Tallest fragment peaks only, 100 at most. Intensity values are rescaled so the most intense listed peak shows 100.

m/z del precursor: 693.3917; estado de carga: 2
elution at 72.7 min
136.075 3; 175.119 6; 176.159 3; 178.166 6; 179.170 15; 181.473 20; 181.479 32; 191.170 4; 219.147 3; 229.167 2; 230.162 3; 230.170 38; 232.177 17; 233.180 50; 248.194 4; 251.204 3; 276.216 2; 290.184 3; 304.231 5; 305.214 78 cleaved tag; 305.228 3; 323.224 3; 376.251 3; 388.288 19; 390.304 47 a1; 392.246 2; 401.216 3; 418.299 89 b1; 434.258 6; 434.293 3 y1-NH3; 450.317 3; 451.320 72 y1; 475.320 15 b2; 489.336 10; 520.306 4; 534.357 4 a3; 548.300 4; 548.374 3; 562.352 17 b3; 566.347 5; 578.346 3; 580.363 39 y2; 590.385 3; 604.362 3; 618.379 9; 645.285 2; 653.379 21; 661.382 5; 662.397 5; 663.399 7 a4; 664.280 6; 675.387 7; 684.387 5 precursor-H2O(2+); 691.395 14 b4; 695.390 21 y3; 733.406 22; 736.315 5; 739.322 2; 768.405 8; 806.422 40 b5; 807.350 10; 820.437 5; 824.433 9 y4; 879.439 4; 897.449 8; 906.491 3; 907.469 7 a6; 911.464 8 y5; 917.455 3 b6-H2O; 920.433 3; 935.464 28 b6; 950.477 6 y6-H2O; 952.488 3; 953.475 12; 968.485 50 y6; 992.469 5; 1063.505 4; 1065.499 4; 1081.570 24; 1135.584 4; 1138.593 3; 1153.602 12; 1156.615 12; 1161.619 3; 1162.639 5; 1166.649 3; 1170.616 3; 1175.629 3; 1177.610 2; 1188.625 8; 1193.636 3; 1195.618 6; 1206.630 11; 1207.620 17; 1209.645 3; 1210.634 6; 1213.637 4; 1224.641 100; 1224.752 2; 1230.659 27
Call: [TMTpro]-IGSEDEK[TMTpro]
Probability: 90%
Other possibilities: n/a
Formula: C47[13C]14H102N10[15N]4O21
Theoretical neutral mass: 1384.7695 Da
Mass error: -0.5 ppm
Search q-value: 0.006
Neutral mass: 1384.769 Da
Residues whose order the peaks leave open: none

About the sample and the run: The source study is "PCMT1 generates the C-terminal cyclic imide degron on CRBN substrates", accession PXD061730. The study covers Homo sapiens and Mus musculus. The peptides result from digestion with trypsin. Instrument and fragmentation method: Orbitrap Eclipse, HCD.